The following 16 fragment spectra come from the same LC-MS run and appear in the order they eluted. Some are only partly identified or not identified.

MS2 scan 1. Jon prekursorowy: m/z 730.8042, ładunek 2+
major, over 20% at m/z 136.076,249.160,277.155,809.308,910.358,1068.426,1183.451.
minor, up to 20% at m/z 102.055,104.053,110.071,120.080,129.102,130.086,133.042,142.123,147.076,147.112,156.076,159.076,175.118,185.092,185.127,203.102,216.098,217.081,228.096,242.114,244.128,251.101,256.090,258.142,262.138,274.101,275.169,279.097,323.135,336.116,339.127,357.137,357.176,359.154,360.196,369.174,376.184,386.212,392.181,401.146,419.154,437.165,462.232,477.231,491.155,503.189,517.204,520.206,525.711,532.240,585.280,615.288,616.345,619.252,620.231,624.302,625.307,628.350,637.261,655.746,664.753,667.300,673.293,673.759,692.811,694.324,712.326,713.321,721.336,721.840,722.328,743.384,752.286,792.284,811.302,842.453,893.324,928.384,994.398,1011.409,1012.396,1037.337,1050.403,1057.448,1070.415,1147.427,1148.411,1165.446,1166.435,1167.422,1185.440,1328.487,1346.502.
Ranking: {"IYDGTTGDC(cam)TNDK via the M+1 peak": "99%"}
Chemical formula: C58H90N16O26S; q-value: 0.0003; Neutral mass: 1459.594 Da (M+1 peak)
Assignments: 249.16 = a2, 136.08 = Imm-Y, 1183.45 = y11, 910.36 = y8, 1068.43 = y10, 809.31 = y7, 277.16 = b2, 637.26 = y5, 279.10 = int YD, 129.10 = y1-H2O, 477.23 = y4, 392.18 = b3, 1166.44 = y11-NH3, 1011.41 = y9, 1165.45 = y11-H2O, 1346.50 = y12, 147.11 = y1, 752.29 = y6, 376.18 = y3, 274.10 = int DGT, 244.13 = y2-H2O, 251.10 = int YD-CO, 336.12 = int YDG, 262.14 = y2, 256.09 = int DGT-H2O, 133.04 = Imm-C(cam), 130.09 = y1-NH3, 620.23 = y5-NH3, 437.17 = int YDGT, 664.75 = y12-H2O^2+, 185.09 = int TT-H2O, 359.15 = y3-NH3, 491.16 = int DC(cam)TN, 673.76 = y12^2+, 893.32 = y8-NH3, 216.10 = int TN, 619.25 = y5-H2O, 532.24 = b5-H2O, 203.10 = int TT, 525.71 = y10-H2O^2+, 159.08 = int GT, 792.28 = y7-NH3

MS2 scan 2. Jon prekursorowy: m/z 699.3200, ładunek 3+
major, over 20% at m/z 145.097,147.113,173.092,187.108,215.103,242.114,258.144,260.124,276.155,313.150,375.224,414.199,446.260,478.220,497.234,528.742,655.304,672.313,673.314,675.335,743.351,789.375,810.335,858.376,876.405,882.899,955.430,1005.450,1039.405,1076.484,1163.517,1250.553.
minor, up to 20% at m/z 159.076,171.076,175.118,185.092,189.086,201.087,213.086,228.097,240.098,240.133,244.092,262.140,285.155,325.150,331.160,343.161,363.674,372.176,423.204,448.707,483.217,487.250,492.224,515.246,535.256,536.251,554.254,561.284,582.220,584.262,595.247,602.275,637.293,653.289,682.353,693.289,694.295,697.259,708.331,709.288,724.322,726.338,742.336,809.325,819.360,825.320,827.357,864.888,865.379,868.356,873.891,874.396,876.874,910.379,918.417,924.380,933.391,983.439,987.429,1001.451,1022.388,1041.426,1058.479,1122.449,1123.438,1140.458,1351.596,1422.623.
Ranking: {"TASAPSGTATSSAESNNDAVEK via the M+1 peak": "99%"}
Chemical formula: C82H135N25O39; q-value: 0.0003; Neutral mass: 2094.938 Da (M+1 peak)
Assignments: 173.09 = b2, 876.41 = y8, 145.10 = a2, 1005.45 = y9, 313.15 = b4-H2O, 242.11 = b3-H2O, 147.11 = y1, 276.16 = y2, 789.38 = y7, 1076.48 = y10, 446.26 = y4, 260.12 = b3, 882.90 = y18^2+, 414.20 = int PSGTA, 1163.52 = y11, 258.14 = y2-H2O, 673.31 = b8, 675.34 = y6, 1250.55 = y12, 375.22 = y3, 655.30 = b8-H2O, 497.23 = b6-H2O, 874.40 = y18-H2O^2+ M+1, 331.16 = b4, 726.34 = b9-H2O, 561.28 = y5, 343.16 = int SAPS, 873.89 = y18-H2O^2+, 515.25 = b6, 1351.60 = y13, 987.43 = y9-H2O, 159.08 = int AS, 554.25 = b7-H2O, 1001.45 = b12-H2O, 185.09 = int PS, 201.09 = int AE, 189.09 = int TS, 487.25 = a6, 918.42 = y19^2+, 1058.48 = y10-H2O, 171.08 = int TS-H2O, 1422.62 = y14

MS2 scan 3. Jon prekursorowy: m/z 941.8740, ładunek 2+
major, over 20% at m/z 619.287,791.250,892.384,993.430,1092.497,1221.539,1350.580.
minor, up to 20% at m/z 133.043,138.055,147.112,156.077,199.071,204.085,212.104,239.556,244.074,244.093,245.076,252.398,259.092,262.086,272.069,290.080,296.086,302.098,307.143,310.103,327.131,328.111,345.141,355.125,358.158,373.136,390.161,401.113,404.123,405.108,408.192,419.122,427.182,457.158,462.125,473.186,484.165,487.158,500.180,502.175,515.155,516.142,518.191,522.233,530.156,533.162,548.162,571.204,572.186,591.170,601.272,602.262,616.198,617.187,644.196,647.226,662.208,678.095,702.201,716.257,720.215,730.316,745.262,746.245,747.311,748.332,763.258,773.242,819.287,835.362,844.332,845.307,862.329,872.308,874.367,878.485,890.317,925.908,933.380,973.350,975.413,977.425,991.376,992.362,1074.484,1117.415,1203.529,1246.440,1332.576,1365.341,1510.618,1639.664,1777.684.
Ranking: {"AGDEC(cam)EEVTGSEPNTC(cam)K": "99%"}
Chemical formula: C72H115N21O34S2; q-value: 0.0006; Neutral mass: 1881.733 Da; Specificity: one end was not made by the enzyme
Assignments: 993.43 = y9, 619.29 = y5, 892.38 = y8, 1092.50 = y10, 1221.54 = y11, 1350.58 = y12, 791.25 = b7, 244.09 = b3, 419.12 = int EC(cam)E, 307.14 = y2, 290.08 = int EC(cam), 835.36 = y7, 373.14 = b4, 890.32 = b8, 602.26 = y5-NH3, 662.21 = b6, 748.33 = y6, 245.08 = int DE, 1510.62 = y13, 408.19 = y3, 773.24 = b7-H2O, 730.32 = y6-H2O, 533.16 = b5, 272.07 = int EC(cam)-H2O, 601.27 = y5-H2O, 1203.53 = y11-H2O, 973.35 = b9-H2O, 302.10 = int GDE, 355.13 = b4-H2O, 401.11 = int EC(cam)E-H2O, 345.14 = a4, 518.19 = int C(cam)EEV, 991.38 = b9, 872.31 = b8-H2O, 975.41 = y9-H2O, 515.16 = b5-H2O, 147.11 = y1, 862.33 = a8, 1246.44 = b12-H2O, 763.26 = a7, 1332.58 = y12-H2O, 644.20 = b6-H2O, 1074.48 = y10-H2O, 405.11 = int DEC(cam), 874.37 = y8-H2O, 259.09 = int EE, 1117.42 = b11-H2O, 522.23 = y4, 548.16 = int EC(cam)EE, 133.04 = Imm-C(cam), 1639.66 = y14, 212.10 = int PN, 244.07 = int TC(cam)-H2O, 262.09 = int TC(cam), 358.16 = int EEV

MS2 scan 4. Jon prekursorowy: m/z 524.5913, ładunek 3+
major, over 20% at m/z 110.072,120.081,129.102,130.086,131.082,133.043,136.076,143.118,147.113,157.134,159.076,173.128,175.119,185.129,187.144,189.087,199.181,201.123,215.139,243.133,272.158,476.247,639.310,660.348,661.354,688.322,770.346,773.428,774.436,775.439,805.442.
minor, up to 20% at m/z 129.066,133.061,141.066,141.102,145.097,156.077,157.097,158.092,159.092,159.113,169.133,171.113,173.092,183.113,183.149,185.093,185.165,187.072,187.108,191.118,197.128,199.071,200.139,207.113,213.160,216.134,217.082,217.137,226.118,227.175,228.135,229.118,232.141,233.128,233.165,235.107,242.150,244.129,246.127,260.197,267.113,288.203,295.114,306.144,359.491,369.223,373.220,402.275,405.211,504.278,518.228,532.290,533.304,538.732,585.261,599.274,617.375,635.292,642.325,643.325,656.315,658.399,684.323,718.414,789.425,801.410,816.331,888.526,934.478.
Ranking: {"KNDGTTALMYATER via the M+1 peak": "90%"}
Chemical formula: C65H107N19O24S; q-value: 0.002; Neutral mass: 1570.752 Da (M+1 peak)
Assignments: 136.08 = Imm-Y, 175.12 = y1, 639.31 = y5, 476.25 = y4, 770.35 = y6, 688.32 = b7, 801.41 = b8, 405.21 = y3, 226.12 = b2-NH3, 158.09 = y1-NH3, 599.27 = b6-H2O

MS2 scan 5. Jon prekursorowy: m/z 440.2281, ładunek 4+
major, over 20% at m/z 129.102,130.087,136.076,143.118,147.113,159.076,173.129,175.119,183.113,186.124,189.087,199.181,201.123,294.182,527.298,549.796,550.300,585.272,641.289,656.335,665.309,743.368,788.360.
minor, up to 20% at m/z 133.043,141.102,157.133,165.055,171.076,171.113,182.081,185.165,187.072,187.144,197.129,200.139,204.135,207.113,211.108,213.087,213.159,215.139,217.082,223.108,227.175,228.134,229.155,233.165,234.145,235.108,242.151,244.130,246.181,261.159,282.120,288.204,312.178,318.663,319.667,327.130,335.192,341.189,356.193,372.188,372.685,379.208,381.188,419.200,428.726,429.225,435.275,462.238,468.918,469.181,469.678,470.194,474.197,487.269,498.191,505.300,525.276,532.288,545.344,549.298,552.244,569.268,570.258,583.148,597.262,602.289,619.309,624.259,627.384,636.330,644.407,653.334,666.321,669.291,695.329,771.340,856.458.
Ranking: {"DAKPDNFLISESGHVK via the M+1 peak": "99%"}
Chemical formula: C77H121N21O26; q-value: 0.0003; Neutral mass: 1756.883 Da (M+1 peak)
Assignments: 743.37 = y7, 129.10 = y1-H2O, 147.11 = y1, 527.30 = y5, 641.29 = b6, 788.36 = b7, 656.34 = y6, 130.09 = y1-NH3, 159.08 = a2, 550.30 = y10-NH3^2+, 549.80 = y10-H2O^2+, 327.13 = int PDN, 372.19 = y7^2+, 624.26 = b6-NH3, 229.16 = y2-NH3, 474.20 = int PDNF, 187.07 = b2, 381.19 = int SGHV, 246.18 = y2, 856.46 = y8, 282.12 = int SGH, 429.23 = y8^2+ M+1, 428.73 = y8^2+, 319.67 = y6-H2O^2+, 771.34 = b7-NH3

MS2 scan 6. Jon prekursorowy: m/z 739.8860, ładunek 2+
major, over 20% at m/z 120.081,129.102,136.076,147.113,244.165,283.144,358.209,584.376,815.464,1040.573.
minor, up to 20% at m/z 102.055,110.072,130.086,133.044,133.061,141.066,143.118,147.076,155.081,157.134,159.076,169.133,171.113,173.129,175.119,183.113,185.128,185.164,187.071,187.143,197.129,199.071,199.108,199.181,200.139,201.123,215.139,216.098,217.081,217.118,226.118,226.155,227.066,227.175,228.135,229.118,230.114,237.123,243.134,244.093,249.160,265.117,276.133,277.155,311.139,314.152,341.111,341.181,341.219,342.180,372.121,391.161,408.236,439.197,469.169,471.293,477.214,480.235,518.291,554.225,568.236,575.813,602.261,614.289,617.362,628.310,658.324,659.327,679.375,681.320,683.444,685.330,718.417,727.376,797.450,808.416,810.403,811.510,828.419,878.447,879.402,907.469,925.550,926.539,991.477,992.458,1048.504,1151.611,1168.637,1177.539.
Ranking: {"YFQDNAGVIINPK": "99%"}
Chemical formula: C68H103N17O20; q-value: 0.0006; Neutral mass: 1477.757 Da; Specificity: one end was not made by the enzyme
Assignments: 136.08 = Imm-Y, 283.14 = a2, 120.08 = Imm-F, 244.17 = y2, 358.21 = y3, 584.38 = y5, 129.10 = y1-H2O, 1040.57 = y10, 147.11 = y1, 244.09 = int QD, 311.14 = b2, 811.51 = y8, 471.29 = y4, 925.55 = y9, 575.81 = y11-H2O^2+, 1168.64 = y11, 276.13 = int FQ, 341.18 = y3-NH3, 1151.61 = y11-NH3, 216.10 = int QD-CO, 130.09 = y1-NH3, 199.18 = int II-CO, 228.14 = int IN, 226.16 = y2-H2O, 439.20 = b3, 200.14 = int IN-CO, 391.16 = int FQD, 683.44 = y6, 227.18 = int II, 341.22 = int IIN, 554.23 = b4, 342.18 = int NAGV

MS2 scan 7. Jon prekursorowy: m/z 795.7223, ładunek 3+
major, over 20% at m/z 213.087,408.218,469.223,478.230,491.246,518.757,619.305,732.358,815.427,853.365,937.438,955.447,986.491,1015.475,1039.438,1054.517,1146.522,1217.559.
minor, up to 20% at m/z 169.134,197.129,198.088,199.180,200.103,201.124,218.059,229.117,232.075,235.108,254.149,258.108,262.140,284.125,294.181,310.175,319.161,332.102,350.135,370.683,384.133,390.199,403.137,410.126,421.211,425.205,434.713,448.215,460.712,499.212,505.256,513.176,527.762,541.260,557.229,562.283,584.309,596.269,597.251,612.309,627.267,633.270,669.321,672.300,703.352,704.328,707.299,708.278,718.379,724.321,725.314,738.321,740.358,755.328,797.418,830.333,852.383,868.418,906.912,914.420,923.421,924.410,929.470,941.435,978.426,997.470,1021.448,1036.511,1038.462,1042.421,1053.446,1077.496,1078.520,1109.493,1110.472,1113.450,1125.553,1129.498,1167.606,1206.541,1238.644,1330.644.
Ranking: {"IPGDSAAQQSVLAC(cam)GNPVGATAGDK via the M+1 peak": "98%"}
Chemical formula: C98H162N30O37S; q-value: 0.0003; Neutral mass: 2384.145 Da (M+1 peak)
Assignments: 815.43 = y9, 619.31 = y7, 1054.52 = b11, 937.44 = b10-H2O, 1146.52 = y12, 986.49 = y11, 1217.56 = y13, 408.22 = y9^2+, 955.45 = b10, 491.25 = y5, 740.36 = b8, 332.10 = int C(cam)GN, 1330.64 = y14, 929.47 = y10, 868.42 = b9, 1036.51 = b11-H2O, 390.20 = y4, 1238.64 = b13, 169.13 = int PV-CO, 319.16 = y3, 1167.61 = b12, 718.38 = y8, 562.28 = y6, 232.08 = int AC(cam), 797.42 = y9-H2O, 197.13 = int PV, 1129.50 = y12-NH3, 499.21 = int PGDSAA, 254.15 = int PVG, 403.14 = int AC(cam)GN, 218.06 = int C(cam)G, 262.14 = y2, 200.10 = int AQ, 541.26 = b6

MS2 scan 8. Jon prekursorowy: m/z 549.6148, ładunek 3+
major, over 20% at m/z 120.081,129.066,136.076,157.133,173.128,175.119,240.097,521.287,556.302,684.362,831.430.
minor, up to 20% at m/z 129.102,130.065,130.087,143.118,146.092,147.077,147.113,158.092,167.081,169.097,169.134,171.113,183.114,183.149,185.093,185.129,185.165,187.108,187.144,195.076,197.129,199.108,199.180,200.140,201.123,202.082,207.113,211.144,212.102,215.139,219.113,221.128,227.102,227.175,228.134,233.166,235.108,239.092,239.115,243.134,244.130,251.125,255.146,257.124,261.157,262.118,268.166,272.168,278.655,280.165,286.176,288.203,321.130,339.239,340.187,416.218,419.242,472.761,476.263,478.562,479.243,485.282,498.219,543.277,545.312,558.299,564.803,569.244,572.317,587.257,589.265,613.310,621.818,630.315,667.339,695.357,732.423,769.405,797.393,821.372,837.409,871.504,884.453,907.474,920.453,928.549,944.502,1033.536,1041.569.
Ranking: {"QQFNSPLFQHMIR via the M+1 peak": "99%"}
Chemical formula: C74H112N22O19S; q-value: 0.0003; Neutral mass: 1645.823 Da (M+1 peak)
Assignments: 120.08 = Imm-F, 556.30 = y4, 521.29 = y8^2+, 831.43 = y6, 175.12 = y1, 684.36 = y5, 240.10 = b2-NH3, 183.15 = int PL-CO, 587.26 = b5-H2O, 419.24 = y3, 1041.57 = y8, 543.28 = precursor-H2O^3+, 564.80 = y9^2+, 262.12 = int FN, 211.14 = int PL, 797.39 = b7-H2O, 416.22 = y6^2+, 202.08 = int NS, 613.31 = y10-NH3^2+, 288.20 = y2, 278.66 = y4^2+, 239.12 = b2-H2O, 472.76 = y7^2+, 185.09 = int SP, 257.12 = b2, 667.34 = y5-NH3, 695.36 = y11^2+, 158.09 = y1-NH3, 167.08 = int SP-H2O

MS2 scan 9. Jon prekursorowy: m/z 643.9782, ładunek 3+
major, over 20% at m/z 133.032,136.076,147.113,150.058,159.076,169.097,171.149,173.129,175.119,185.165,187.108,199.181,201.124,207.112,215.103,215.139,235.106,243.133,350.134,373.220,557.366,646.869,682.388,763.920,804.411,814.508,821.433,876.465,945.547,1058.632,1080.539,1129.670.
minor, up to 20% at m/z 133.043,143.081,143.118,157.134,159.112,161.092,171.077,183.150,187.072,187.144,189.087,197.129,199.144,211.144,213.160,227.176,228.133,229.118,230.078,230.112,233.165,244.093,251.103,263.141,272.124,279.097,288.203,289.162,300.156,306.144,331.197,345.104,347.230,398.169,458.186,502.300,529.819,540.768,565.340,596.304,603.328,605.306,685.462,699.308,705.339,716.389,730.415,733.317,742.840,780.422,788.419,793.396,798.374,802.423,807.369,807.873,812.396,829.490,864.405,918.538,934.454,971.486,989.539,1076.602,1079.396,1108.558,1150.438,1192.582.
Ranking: {"SLLEMC(cam)LPHLTNNDNR via the M+3 peak": "45%"}
Neutral mass: 1928.913 Da (M+3 peak)
Assignments: 173.13 = a2, 201.12 = b2, 175.12 = y1, 1080.54 = y9, 807.87 = y13^2+ M+1, 289.16 = y2, 540.77 = y9^2+, 251.10 = y4-NH3^2+, 807.37 = y13^2+, 133.04 = Imm-C(cam), 733.32 = y6, 705.34 = b12^2+, 742.84 = y12^2+

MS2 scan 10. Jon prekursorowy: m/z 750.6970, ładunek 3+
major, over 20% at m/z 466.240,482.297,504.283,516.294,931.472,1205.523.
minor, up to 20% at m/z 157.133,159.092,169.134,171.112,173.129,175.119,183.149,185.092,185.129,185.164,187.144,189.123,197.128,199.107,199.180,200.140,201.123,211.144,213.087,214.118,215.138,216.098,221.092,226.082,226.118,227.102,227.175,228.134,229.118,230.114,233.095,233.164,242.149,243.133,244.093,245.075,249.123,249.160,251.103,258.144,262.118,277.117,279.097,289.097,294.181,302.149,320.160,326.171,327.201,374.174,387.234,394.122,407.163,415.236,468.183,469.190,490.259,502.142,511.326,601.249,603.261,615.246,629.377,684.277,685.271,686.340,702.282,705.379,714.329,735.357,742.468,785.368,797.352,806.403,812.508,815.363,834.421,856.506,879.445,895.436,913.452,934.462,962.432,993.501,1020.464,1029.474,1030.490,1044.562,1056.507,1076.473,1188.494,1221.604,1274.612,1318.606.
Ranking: {"DTHNFSLFNEIPEGSTELAK via the M+1 peak": "99%"}
Chemical formula: C99H149N25O35; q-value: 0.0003; Neutral mass: 2249.069 Da (M+1 peak)
Assignments: 931.47 = y9, 466.24 = y9^2+, 1205.52 = b10, 962.43 = b8, 705.38 = y7, 815.36 = b7, 603.26 = b10^2+, 244.09 = int NE, 797.35 = b7-H2O, 834.42 = y8, 1076.47 = b9, 201.12 = y2-NH3, 185.13 = int LA, 199.11 = int PE-CO, 262.12 = int NF, 226.08 = b4-NH3^2+, 615.25 = b5, 215.14 = int EI-CO, 702.28 = b6, 227.10 = int PE, 601.25 = int PEGSTE, 1318.61 = b11, 913.45 = y9-H2O, 183.15 = int IP-CO, 684.28 = b6-H2O, 157.13 = int LA-CO, 468.18 = b4, 211.14 = int IP, 1188.49 = b10-NH3, 1044.56 = y10, 216.10 = int NE-CO, 200.14 = y2-H2O, 243.13 = int EI

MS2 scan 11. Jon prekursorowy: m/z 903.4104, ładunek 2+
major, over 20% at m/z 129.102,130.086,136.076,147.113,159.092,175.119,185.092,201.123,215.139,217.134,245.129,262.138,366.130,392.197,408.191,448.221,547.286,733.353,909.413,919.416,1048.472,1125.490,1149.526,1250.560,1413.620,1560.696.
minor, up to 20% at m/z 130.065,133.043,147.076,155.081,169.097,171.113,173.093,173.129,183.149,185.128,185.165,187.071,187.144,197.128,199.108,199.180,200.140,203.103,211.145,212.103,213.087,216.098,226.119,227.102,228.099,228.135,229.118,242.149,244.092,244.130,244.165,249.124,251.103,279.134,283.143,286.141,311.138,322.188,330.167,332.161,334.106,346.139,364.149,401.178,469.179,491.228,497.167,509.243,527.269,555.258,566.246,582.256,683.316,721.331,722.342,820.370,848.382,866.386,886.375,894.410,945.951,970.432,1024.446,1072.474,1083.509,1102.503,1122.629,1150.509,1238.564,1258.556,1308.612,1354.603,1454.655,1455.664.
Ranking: {"FPFYTTEADGEVWDK via the M+1 peak": "99%"}
Chemical formula: C85H113N17O27; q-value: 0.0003; Neutral mass: 1804.806 Da (M+1 peak)
Assignments: 245.13 = b2, 217.13 = a2, 136.08 = Imm-Y, 448.22 = y3, 1250.56 = y11, 147.11 = y1, 129.10 = y1-H2O, 733.35 = y6, 1413.62 = y12, 392.20 = b3, 1149.53 = y10, 1048.47 = y9, 262.14 = y2, 408.19 = int PFY, 547.29 = y4, 919.42 = y8, 201.12 = int EV-CO, 130.09 = y1-NH3, 159.09 = Imm-W, 1560.70 = y13, 185.09 = int TT-H2O, 283.14 = int FY-CO, 555.26 = b4, 311.14 = int FY, 244.13 = y2-H2O, 848.38 = y7, 527.27 = a4, 203.10 = int TT, 894.41 = precursor-NH3^2+, 286.14 = int GEV, 509.24 = int PFYT, 229.12 = int EV, 566.25 = y10-H2O^2+, 1072.47 = b9, 244.09 = int ADG, 820.37 = y14-H2O^2+, 187.07 = int AD

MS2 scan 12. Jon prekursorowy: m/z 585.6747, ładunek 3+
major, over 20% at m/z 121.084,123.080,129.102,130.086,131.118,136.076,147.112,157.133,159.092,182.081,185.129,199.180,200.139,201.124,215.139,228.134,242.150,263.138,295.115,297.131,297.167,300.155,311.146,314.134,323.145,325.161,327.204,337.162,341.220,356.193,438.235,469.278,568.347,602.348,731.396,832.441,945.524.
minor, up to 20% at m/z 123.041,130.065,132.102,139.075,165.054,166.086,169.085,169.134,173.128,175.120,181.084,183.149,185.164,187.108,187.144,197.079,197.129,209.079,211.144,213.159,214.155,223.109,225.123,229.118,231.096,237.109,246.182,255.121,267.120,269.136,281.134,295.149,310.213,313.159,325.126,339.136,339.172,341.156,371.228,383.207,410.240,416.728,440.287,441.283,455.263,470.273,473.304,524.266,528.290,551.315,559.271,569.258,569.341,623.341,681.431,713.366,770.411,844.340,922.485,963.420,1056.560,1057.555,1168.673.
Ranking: {"LQNLVIQLTEENLVK via the M+1 peak": "99%"}
Chemical formula: C78H136N20O25; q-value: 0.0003; Neutral mass: 1754.002 Da (M+1 peak)
Assignments: 832.44 = y7, 242.15 = b2, 945.52 = y8, 568.35 = b5, 327.20 = int NLV, 469.28 = b4, 731.40 = y6, 147.11 = y1, 356.19 = b3, 341.22 = int VIQ, 129.10 = y1-H2O, 602.35 = y5, 130.09 = y1-NH3, 473.30 = y4, 440.29 = int NLVI, 681.43 = b6, 1057.56 = y9-NH3 M+1, 1056.56 = y9-NH3, 225.12 = b2-NH3, 551.32 = b5-NH3, 528.29 = y9-H2O^2+, 246.18 = y2, 455.26 = int QNLV, 214.16 = a2, 1168.67 = y10-H2O, 416.73 = y7^2+, 441.28 = a4

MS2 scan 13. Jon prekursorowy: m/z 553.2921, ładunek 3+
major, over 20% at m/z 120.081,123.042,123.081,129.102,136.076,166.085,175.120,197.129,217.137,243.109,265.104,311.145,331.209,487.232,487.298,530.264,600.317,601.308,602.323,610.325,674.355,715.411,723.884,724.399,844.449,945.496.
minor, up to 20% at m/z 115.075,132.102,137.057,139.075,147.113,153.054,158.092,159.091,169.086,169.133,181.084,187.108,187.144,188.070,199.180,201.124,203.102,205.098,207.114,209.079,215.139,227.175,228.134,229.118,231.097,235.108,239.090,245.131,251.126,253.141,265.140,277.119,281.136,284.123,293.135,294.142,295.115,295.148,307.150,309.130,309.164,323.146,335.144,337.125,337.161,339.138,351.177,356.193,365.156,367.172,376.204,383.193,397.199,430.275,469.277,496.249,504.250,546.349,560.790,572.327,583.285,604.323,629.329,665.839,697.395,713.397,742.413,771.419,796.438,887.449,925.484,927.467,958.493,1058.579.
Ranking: {"NPVQVLVDAVANSGPR + a sodium ion in place of a proton (+21.982 Da) (site open)": "40%"}
Neutral mass: 1656.854 Da
Assignments: 674.36 = y13^2+, 601.31 = y6, 175.12 = y1, 610.33 = y12^2+, 530.26 = y5, 723.88 = y14^2+, 560.79 = y11^2+, 665.84 = y13-NH3^2+, 583.29 = y6-H2O, 887.45 = b8, 958.49 = b9, 294.14 = b3-NH3, 158.09 = y1-NH3, 504.25 = y10^2+, 771.42 = y8

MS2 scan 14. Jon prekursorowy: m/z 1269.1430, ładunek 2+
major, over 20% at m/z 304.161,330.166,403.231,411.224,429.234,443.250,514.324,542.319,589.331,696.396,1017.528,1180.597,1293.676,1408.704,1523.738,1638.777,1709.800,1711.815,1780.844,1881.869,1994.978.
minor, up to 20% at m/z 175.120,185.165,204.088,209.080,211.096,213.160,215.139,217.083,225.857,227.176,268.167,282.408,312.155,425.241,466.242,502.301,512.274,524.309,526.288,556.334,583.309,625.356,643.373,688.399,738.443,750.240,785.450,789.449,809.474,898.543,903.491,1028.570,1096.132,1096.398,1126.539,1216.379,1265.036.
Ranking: {"IVSEIITAADDDLYNNTVSVVER via the M+1 peak": "99%"}
Chemical formula: C109H178N28O41; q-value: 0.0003; Neutral mass: 2536.271 Da (M+1 peak)
Assignments: 1709.80 = y15, 1881.87 = y17, 589.33 = y5, 1638.78 = y14, 403.23 = y3, 429.23 = b4, 542.32 = b5, 1780.84 = y16, 1180.60 = y10, 330.17 = int SEI, 1017.53 = y9, 411.22 = b4-H2O, 443.25 = int SEII, 1994.98 = y18, 1523.74 = y13, 1293.68 = y11, 1408.70 = y12, 304.16 = y2, 514.32 = a5, 175.12 = y1, 789.45 = y7, 502.30 = y4, 688.40 = y6, 213.16 = b2, 903.49 = y8, 524.31 = b5-H2O, 738.44 = b7-H2O, 809.47 = b8-H2O, 312.16 = int SEI-H2O, 217.08 = int SE, 215.14 = int IT, 227.18 = int II, 185.17 = a2

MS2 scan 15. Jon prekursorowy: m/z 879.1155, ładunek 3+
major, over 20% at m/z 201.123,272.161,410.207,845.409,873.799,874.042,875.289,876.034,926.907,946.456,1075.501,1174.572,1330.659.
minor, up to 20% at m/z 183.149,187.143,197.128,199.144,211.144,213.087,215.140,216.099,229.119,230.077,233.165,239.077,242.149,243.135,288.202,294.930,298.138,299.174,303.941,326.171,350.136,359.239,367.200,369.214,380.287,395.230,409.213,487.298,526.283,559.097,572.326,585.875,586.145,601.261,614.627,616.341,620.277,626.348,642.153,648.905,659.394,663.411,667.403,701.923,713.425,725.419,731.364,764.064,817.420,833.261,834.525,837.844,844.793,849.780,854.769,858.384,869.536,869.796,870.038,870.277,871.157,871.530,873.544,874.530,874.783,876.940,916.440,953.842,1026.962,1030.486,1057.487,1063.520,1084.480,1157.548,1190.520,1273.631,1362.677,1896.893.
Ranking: {"SLAYDSVVVELQGVVETNDEQAIR via the M+1 peak": "99%"}
Chemical formula: C113H184N30O42; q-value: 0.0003; Neutral mass: 2634.325 Da (M+1 peak)
Assignments: 1174.57 = y10, 1075.50 = y9, 946.46 = y8, 201.12 = b2, 272.16 = b3, 845.41 = y7, 1330.66 = y12, 288.20 = y2, 616.34 = y5, 1057.49 = y9-H2O, 487.30 = y4, 229.12 = int VE, 1157.55 = y10-NH3, 230.08 = int ND, 1063.52 = b10, 242.15 = int LQ, 359.24 = y3, 1273.63 = y11, 731.36 = y6, 243.14 = int EL, 215.14 = int EL-CO, 199.14 = int VV, 350.14 = int AYD, 216.10 = int TN

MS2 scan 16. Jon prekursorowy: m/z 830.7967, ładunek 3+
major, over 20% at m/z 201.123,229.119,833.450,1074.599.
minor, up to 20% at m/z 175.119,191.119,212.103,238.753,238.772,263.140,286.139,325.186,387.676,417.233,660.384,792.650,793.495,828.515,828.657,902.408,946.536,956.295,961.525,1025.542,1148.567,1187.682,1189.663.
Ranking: {"DILPNLVASHELLQLPFEALTR via the M+1 peak": "90%"}
Chemical formula: C114H185N29O33; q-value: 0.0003; Neutral mass: 2489.368 Da (M+1 peak)
Assignments: 833.45 = y7, 1074.60 = y9, 201.12 = a2, 229.12 = b2, 212.10 = int PN, 946.54 = y8, 1187.68 = y10, 175.12 = y1, 325.19 = int LPN, 417.23 = y7^2+

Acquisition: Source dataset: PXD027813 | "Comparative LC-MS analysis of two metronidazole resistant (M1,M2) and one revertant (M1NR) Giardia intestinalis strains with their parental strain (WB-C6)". Biological source: Giardia lamblia ATCC 50803. Conditions of this sample: material: trophozoite cells; medium: TYI-S-33; strain: WB-C6; genotype: parental, metronidazole sensitive. The proteins had been digested by trypsin. Fragmentation was carried out by HCD, with Q Exactive Plus as the instrument.